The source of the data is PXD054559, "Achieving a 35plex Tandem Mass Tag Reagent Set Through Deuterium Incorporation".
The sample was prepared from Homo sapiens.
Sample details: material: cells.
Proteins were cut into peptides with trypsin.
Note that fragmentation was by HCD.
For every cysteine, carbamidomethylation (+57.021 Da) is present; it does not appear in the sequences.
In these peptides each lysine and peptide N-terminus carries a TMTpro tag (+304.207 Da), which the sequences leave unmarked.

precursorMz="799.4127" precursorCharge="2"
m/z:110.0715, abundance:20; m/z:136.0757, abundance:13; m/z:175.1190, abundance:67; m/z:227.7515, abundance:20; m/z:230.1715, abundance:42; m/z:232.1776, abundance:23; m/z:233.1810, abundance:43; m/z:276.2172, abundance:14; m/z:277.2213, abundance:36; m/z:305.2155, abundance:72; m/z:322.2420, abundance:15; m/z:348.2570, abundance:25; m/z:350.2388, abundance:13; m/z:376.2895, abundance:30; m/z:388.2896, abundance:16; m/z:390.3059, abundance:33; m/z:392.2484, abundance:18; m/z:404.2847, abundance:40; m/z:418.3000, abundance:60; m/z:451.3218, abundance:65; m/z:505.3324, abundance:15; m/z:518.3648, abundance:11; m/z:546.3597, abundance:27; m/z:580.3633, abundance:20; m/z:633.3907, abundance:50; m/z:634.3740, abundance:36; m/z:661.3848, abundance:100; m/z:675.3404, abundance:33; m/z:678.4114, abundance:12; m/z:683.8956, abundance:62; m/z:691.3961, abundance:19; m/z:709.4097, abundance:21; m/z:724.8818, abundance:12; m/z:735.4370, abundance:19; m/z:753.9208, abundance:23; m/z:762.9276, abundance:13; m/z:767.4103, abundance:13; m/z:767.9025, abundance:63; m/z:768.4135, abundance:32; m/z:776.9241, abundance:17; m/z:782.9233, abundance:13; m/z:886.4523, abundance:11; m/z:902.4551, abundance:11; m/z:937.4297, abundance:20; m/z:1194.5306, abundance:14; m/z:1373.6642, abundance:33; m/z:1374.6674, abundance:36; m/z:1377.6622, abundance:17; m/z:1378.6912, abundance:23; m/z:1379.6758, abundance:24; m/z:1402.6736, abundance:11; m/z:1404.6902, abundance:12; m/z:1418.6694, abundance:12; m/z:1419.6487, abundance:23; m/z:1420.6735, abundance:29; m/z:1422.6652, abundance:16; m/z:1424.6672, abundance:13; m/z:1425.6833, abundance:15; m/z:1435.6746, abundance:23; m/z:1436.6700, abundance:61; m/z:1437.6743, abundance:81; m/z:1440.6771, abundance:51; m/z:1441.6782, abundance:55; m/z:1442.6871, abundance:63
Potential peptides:
#1 VQEFNNCLNR, 0.85
#2 none of these, 0.15
PTMs: only the fixed ones
Chemical formula: C61[13C]7H109N19[15N]2O21S
Share of listed intensity explained: 20%
Bonds covered: 3 of 9
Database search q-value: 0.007
From protein: Inactive tyrosine-protein kinase PEAK1 (PEAK1, Q9H792)
Protein positions: 706-715
Observed mass: 1596.811 Da
Stretches of unproven order: Q2-E3, F4-N9
Peak labels:
661.3848: b3
305.2155: cleaved tag
175.1190: y1
633.3907: a3
404.2847: b1
376.2895: a1
937.4297: y7
1194.5306: y9